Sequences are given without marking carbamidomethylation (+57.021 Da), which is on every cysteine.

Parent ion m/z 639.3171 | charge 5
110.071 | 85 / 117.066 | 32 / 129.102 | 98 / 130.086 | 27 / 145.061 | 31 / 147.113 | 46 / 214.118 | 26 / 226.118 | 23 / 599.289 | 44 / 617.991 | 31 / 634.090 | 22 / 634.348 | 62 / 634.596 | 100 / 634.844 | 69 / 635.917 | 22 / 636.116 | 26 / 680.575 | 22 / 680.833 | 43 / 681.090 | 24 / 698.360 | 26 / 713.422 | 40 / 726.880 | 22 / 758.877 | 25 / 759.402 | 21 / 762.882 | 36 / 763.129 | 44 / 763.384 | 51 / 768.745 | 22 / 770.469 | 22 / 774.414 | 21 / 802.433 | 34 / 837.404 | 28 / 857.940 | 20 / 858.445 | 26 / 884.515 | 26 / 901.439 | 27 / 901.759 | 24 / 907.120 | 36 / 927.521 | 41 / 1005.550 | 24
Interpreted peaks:
imm H: 110.07
a2: 117.07
y1-H2O: 129.10
y1-NH3: 130.09
b2: 145.06
y1: 147.11
y16+++: 617.99
precursor-NH3^5: 635.92
precursor-NH3^5 M+1: 636.12
b15-H2O++: 837.40
y15++: 857.94
y15++ M+1: 858.45
y23+++: 907.12
Top candidate: GSSNKPLNDNQWHNVMISRDTSNLHTVK
Probability: 60%

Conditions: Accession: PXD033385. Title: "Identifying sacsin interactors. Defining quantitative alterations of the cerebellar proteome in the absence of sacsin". The study's record names Homo sapiens and Mus musculus. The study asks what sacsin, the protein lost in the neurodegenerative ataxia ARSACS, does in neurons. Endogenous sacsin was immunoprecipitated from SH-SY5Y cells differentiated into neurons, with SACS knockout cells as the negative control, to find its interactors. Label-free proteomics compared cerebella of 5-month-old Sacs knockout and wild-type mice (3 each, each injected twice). The protease here was trypsin. Fragmentation by HCD.